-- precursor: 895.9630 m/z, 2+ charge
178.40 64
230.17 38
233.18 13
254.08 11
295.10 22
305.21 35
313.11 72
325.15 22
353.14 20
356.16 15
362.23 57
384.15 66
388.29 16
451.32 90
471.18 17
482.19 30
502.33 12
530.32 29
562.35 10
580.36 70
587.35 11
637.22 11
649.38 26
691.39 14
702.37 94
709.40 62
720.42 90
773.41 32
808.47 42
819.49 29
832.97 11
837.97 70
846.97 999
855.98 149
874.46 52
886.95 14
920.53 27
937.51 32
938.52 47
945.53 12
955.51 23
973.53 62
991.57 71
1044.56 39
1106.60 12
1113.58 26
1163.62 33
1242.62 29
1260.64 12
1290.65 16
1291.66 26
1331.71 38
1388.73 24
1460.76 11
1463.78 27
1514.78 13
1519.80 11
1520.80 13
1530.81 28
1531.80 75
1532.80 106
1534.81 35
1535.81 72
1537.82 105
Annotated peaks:
305.21	intact tag
362.23	b1
451.32	y1
502.33	a3
530.32	b3
562.35	y2-H2O
580.36	y2
587.35	b4
649.38	y3-H3PO4
702.37	b5
720.42	y4-H3PO4
773.41	b6
819.49	y5-H3PO4
846.97	parent-H3PO4++
874.46	b7
886.95	parent-H2O++
920.53	y6-H3PO4
945.53	a8
955.51	b8-H2O
973.53	b8
991.57	y7-H3PO4
1044.56	b9
1106.60	y8-H3PO4
1113.58	b10-H3PO4
1163.62	y9-H3PO4
1242.62	b11-H3PO4
1331.71	y11-H3PO4
Peptide call: (tmtpro)-GPAGDATVAS(ph)EK(tmtpro), probability 0.99
Modifications: a TMTpro tag on the N-terminus, phosphorylation on S10 and a TMTpro tag on K12
Elemental formula: C61[13C]14H126N15[15N]4O28P
Monoisotopic mass: 1789.9108 Da
Precursor error: +0.3 ppm
Backbone bonds with an ion: 10 of 11
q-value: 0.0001
Protein's organism: Homo sapiens
Order not fixed by the main ion series: P2-A3

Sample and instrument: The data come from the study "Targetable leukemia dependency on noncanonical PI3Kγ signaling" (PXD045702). The biological material was derived from Homo sapiens. Sample details: extract: phosphopeptide enrichment (Fe-NTA). Enzyme: trypsin. Acquisition: HCD on Orbitrap Fusion Lumos.